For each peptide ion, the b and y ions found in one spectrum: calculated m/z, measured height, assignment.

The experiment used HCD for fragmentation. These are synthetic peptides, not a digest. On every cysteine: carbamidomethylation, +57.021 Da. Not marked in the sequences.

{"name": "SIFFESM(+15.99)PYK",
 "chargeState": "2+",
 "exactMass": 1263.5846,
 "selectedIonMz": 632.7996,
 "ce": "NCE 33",
 "peakList": [[147.113, 16, "y1"], [201.123, 68, "b2"], [310.176, 12, "y2"], [348.192, 17, "b3"], [407.229, 100, "y3"], [459.207, 3, "y7++"], [532.742, 2, "y8++"], [554.264, 9, "y4"], [641.296, 36, "y5"], [770.339, 59, "y6"], [917.407, 55, "y7"], [1064.476, 40, "y8"]]}

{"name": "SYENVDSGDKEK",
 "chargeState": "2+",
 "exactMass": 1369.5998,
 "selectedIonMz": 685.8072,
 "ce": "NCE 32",
 "peakList": [[147.113, 10, "y1"], [251.103, 73, "b2"], [276.155, 10, "y2"], [380.145, 23, "b3"], [404.250, 21, "y3"], [439.217, 2, "y8++"], [494.188, 21, "b4"], [496.238, 8, "y9++"], [519.277, 4, "y4"], [548.233, 8, "b10++"], [560.759, 27, "y10++"], [576.299, 13, "y5"], [593.257, 12, "b5"], [642.291, 10, "y11++"], [663.331, 52, "y6"], [708.284, 2, "b6"], [778.358, 100, "y7"], [877.426, 33, "y8"], [991.469, 62, "y9"], [1120.512, 54, "y10"], [1224.501, 4, "b11"]]}

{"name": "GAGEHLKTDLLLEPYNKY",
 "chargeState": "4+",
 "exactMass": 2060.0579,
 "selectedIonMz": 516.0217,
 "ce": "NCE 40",
 "peakList": [[129.066, 24, "b2"], [182.081, 52, "y1"], [186.087, 10, "b3"], [310.176, 56, "y2"], [315.130, 6, "b4"], [342.671, 100, "y5++"], [407.193, 28, "y6++"], [424.219, 52, "y3"], [452.189, 43, "b5"], [455.225, 47, "b9++"], [511.767, 91, "b10++"], [565.273, 52, "b6"], [568.309, 41, "b11++"], [587.282, 39, "y4"], [624.851, 5, "b12++"], [684.335, 77, "y5"], [693.368, 22, "b7"], [794.416, 9, "b8"], [819.430, 6, "b15++"], [876.452, 3, "b16++"], [909.442, 33, "b9"], [926.462, 3, "y7"], [1022.527, 32, "b10"], [1135.611, 14, "b11"]]}

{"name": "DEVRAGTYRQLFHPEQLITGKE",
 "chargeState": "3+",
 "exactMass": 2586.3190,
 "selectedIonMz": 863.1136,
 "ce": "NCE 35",
 "peakList": [[148.060, 5, "y1"], [245.077, 9, "b2"], [276.155, 45, "y2"], [286.145, 2, "b5++"], [333.177, 35, "y3"], [344.145, 2, "b3"], [434.225, 44, "y4"], [500.246, 5, "b4"], [524.762, 7, "b9++"], [547.309, 9, "y5"], [588.791, 4, "b10++"], [645.333, 9, "b11++"], [660.393, 2, "y6"], [718.868, 21, "b12++"], [729.353, 1, "b7"], [770.412, 2, "y13++"], [787.397, 100, "b13++"], [835.924, 3, "b14++"], [892.416, 5, "b8"], [900.445, 33, "b15++"], [964.474, 34, "b16++"], [1014.547, 4, "y9"], [1021.016, 30, "b17++"], [1077.558, 18, "b18++"], [1128.082, 5, "b19++"], [1156.593, 10, "b20++"]]}

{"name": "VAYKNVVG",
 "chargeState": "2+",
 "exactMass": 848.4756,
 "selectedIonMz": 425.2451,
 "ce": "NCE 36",
 "peakList": [[171.113, 51, "b2"], [175.108, 22, "y2"], [334.176, 10, "b3"], [462.271, 19, "b4"], [516.314, 15, "y5"], [576.314, 100, "b5"], [675.382, 53, "b6"], [679.377, 5, "y6"], [750.414, 2, "y7"]]}

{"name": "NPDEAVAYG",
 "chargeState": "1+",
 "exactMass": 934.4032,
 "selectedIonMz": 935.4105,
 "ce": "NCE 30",
 "peakList": [[212.103, 22, "b2"], [239.103, 5, "y2"], [310.140, 5, "y3"], [327.130, 11, "b3"], [456.173, 49, "b4"], [527.210, 100, "b5"], [626.278, 46, "b6"], [697.315, 23, "b7"], [860.378, 6, "b8"]]}

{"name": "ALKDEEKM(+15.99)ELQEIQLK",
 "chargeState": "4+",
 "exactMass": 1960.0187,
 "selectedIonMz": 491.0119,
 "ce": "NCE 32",
 "peakList": [[147.113, 32, "y1"], [185.128, 28, "b2"], [251.173, 3, "y4++"], [260.197, 42, "y2"], [313.223, 4, "b3"], [364.174, 3, "b9+++"], [388.255, 32, "y3"], [428.250, 9, "b4"], [481.237, 11, "b8++"], [501.340, 59, "y4"], [545.758, 100, "b9++"], [557.293, 12, "b5"], [592.973, 3, "y14+++"], [602.300, 31, "b10++"], [630.382, 90, "y5"], [666.329, 9, "b11++"], [686.336, 19, "b6"], [730.851, 4, "b12++"], [758.441, 30, "y6"], [814.430, 15, "b7"], [824.909, 2, "y13++"], [1090.509, 4, "b9"], [1203.593, 3, "b10"]]}

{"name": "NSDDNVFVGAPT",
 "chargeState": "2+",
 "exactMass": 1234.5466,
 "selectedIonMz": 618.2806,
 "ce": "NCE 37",
 "peakList": [[120.066, 2, "y1"], [202.082, 4, "b2"], [217.118, 100, "y2"], [288.155, 2, "y3"], [317.109, 1, "b3"], [432.136, 4, "b4"], [546.179, 3, "b5"], [645.247, 7, "b6"], [792.316, 2, "b7"]]}

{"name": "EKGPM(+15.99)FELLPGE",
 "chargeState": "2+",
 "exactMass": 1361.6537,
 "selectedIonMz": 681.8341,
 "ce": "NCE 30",
 "peakList": [[148.060, 2, "y1"], [205.082, 4, "y2"], [302.135, 100, "y3"], [315.166, 2, "b3"], [415.219, 4, "y4"], [706.323, 2, "b6"], [804.414, 5, "y7"], [948.450, 4, "b8"], [1061.534, 21, "b9"], [1215.608, 2, "b11"]]}

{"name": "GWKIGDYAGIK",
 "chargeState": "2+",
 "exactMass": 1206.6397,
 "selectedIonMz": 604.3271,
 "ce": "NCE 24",
 "peakList": [[147.113, 9, "y1"], [244.108, 25, "b2"], [260.197, 2, "y2"], [317.218, 4, "y3"], [372.203, 18, "b3"], [388.255, 3, "y4"], [482.777, 100, "y9++"], [485.287, 43, "b4"], [542.309, 4, "b5"], [551.319, 20, "y5"], [575.816, 6, "y10++"], [657.336, 13, "b6"], [666.346, 7, "y6"], [723.367, 92, "y7"], [836.451, 98, "y8"], [891.436, 2, "b8"], [948.457, 4, "b9"], [964.546, 27, "y9"], [1061.542, 7, "b10"]]}

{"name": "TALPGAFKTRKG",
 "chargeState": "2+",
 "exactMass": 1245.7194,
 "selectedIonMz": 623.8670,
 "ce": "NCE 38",
 "peakList": [[173.092, 83, "b2"], [204.134, 3, "y2"], [286.176, 5, "b3"], [360.235, 5, "y3"], [368.727, 6, "y6++"], [404.245, 8, "y7++"], [432.756, 20, "y8++"], [461.283, 17, "y4"], [481.283, 86, "y9++"], [537.825, 6, "y10++"], [589.378, 22, "y5"], [736.446, 21, "y6"], [807.484, 12, "y7"], [864.505, 39, "y8"], [961.558, 100, "y9"], [1074.642, 7, "y10"]]}

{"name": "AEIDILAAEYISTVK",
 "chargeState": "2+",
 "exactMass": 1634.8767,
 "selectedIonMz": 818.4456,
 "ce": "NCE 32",
 "peakList": [[147.113, 8, "y1"], [201.087, 93, "b2"], [246.181, 6, "y2"], [314.171, 25, "b3"], [347.229, 13, "y3"], [429.198, 87, "b4"], [434.261, 45, "y4"], [542.282, 40, "b5"], [547.345, 17, "y5"], [655.366, 7, "b6"], [710.408, 22, "y6"], [726.403, 6, "b7"], [797.440, 2, "b8"], [839.451, 27, "y7"], [910.488, 63, "y8"], [926.483, 2, "b9"], [981.525, 100, "y9"], [1089.546, 1, "b10"], [1094.609, 84, "y10"], [1207.693, 17, "y11"], [1322.720, 27, "y12"], [1435.804, 6, "y13"]]}